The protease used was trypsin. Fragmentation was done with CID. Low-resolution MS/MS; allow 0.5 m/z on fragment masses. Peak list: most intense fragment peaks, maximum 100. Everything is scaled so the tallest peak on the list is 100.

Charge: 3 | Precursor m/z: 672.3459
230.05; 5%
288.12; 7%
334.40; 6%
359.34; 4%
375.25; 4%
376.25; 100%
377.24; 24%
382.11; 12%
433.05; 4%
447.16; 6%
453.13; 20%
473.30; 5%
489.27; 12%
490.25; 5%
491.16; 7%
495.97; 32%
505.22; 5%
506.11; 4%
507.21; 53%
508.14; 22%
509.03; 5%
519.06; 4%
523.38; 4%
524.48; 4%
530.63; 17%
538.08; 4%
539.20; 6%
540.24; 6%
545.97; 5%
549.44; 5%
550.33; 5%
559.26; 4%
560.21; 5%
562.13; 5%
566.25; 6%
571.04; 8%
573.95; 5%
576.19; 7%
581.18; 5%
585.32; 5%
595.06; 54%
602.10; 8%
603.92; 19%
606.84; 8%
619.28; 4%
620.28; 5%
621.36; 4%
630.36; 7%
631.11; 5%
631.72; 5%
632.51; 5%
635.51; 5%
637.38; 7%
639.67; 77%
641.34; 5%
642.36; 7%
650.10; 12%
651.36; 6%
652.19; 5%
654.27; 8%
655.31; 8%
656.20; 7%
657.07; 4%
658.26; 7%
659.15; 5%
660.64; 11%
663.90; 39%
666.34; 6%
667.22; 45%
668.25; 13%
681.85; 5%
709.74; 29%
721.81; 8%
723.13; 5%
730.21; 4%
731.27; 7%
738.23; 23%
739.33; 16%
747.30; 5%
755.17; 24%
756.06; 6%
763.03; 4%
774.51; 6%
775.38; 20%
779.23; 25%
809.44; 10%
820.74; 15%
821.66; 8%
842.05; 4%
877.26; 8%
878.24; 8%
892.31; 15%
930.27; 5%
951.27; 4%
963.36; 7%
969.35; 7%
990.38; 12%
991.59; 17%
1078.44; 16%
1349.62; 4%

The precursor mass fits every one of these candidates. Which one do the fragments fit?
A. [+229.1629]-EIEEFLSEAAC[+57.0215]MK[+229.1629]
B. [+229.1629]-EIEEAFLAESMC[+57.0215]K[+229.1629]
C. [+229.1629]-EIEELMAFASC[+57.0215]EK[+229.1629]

Option A, [+229.1629]-EIEEFLSEAAC[+57.0215]MK[+229.1629]. Matching the b and y ions to the spectrum gives 10 for A, 6 for B and 4 for C.

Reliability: 0.99
Assignments: {"y1": 376.25, "y1 M+1": 377.24, "y2-H2O": 489.27, "b6++": 495.97, "y2": 507.21, "y2 M+1": 508.14, "b7++": 539.20, "b8-H2O++": 595.06, "b8++": 603.92, "b9++": 639.67, "y3": 667.22, "y3 M+1": 668.25, "b4": 730.21, "y4": 738.23, "b11++": 755.17, "y5": 809.44, "b12++": 820.74, "b5": 877.26, "b6": 990.38}